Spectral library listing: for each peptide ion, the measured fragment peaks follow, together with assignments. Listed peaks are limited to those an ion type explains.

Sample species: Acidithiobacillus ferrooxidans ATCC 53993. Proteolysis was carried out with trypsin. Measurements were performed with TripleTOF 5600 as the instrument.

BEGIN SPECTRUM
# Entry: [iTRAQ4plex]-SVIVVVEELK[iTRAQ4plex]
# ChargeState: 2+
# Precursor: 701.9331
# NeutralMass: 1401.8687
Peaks
204.148: 13% a1; 232.144: 54% b1; 291.215: 68% y1; 303.218: 26% a2;
331.209: 100% b2; 404.297: 55% y2; 416.298: 39% a3; 444.290: 91% b3;
515.326: 23% y3-H2O; 533.346: 32% y3; 543.359: 68% b4; 642.425: 31% b5;
644.370: 15% y4-H2O; 662.377: 44% y4; 761.445: 66% y5; 860.509: 66% y6;
959.581: 58% y7; 1072.662: 34% y8; 1171.737: 20% y9
END SPECTRUM
Certainty: 0.99